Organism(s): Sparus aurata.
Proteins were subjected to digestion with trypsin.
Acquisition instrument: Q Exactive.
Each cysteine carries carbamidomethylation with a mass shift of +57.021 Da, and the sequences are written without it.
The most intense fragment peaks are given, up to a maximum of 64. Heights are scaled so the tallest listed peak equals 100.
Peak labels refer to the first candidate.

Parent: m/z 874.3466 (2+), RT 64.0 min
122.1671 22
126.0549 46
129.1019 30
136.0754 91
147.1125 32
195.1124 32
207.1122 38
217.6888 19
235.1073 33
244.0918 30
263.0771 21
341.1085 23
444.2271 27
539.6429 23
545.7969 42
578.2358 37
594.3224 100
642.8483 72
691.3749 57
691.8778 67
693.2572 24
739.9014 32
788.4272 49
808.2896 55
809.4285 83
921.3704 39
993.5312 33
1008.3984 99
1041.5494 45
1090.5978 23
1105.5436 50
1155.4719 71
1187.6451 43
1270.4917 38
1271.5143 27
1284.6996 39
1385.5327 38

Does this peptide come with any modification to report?
The answer is no.

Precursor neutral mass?
By the relation M = (m/z − 1.00728) × 2, M is 1746.679 Da.

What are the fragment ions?
578.2358 y4; 693.2572 y5 +D; 808.2896 y6 +D; 921.3704 y7 +L; 1008.3984 y8 +S; 1155.4719 y9 +F; 1270.4917 y10 +D; 1385.5327 y11 +D; 235.1073 b2 +YA; 207.1122 a2; 136.0754 imm. Y

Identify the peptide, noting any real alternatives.
YAQDDFSLDDNECR
Reliability: firm
Also possible: none

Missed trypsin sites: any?
There are none.

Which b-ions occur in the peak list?
b2.

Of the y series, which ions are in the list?
y4, y5, y6, y7, y8, y9, y10 and y11.